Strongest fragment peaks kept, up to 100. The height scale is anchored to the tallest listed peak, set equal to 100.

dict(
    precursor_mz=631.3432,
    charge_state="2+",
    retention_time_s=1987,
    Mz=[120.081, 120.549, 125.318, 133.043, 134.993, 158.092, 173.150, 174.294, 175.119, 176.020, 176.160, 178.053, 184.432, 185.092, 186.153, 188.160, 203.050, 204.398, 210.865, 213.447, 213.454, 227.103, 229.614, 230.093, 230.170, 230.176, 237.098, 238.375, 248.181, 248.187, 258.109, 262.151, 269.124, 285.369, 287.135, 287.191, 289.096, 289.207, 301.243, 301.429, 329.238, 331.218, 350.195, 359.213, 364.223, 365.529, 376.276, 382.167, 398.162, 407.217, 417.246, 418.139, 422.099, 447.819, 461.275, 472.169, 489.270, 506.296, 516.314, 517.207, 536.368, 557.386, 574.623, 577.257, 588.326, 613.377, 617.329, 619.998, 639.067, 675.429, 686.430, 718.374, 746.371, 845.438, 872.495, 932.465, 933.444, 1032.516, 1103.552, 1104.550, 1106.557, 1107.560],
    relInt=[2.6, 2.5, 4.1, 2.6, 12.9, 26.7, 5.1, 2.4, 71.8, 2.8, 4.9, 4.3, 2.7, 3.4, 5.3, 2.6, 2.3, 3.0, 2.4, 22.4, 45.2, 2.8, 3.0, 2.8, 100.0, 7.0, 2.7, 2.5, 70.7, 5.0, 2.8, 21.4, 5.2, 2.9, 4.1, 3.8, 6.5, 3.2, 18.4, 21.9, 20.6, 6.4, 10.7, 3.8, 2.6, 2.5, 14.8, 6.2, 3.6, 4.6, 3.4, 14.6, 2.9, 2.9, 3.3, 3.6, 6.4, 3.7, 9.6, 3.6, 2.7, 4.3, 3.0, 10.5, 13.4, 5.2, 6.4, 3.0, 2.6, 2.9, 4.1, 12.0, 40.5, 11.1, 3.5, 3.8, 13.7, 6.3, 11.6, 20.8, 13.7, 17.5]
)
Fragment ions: 175.119 y1 +R; 417.246 y3 +LE; 516.314 y4 +V; 933.444 y7 +C[Carbamidomethyl]QE; 329.238 b1 +[TMT6plex]-V; 489.270 b2 +C[Carbamidomethyl]; 617.329 b3 +Q; 746.371 b4 +E; 845.438 b5 +V; 158.092 y1-NH3; 287.135 y2-NH3; 301.243 a1; 461.275 a2; 718.374 a4; 418.139 int(C[Carbamidomethyl]QE); 517.207 int(C[Carbamidomethyl]QEV); 133.043 imm. C(cam); 230.170 whole tag
Likeliest peptide: [TMT6plex]-VC[Carbamidomethyl]QEVLER (prob. 98%)
PTMs: a TMT 6/10/11-plex tag on the N-terminus and carbamidomethylation on C2
Elemental formula: C50[13C]4H93N14[15N]O17S
Intensity explained: 43%
Cleavages seen: 6 of 7
Neutral mass: 1260.672 Da
Order not shown by the fragments: L6-E7

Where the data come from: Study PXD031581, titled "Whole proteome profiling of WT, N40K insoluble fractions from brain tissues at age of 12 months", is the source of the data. The sample under study is from Mus musculus. Hippocampus extracted with RIPA; insoluble pellet in 8 M urea/2% SDS, in-gel digestion, TMT labeling, basic pH RP-HPLC into 80 fractions, 2.5 h C18 nanoLC gradient, Q Exactive HF data-dependent MS/MS. Recorded for this sample: run type: fraction series; material: hippocampus; time: 12 months of age; extract: RIPA-insoluble fraction (8 M urea, 2% SDS); tmt mix: wild type and N40K transgenic; fraction: 30. Protein digestion was performed with trypsin. Acquisition: HCD on Q Exactive HF.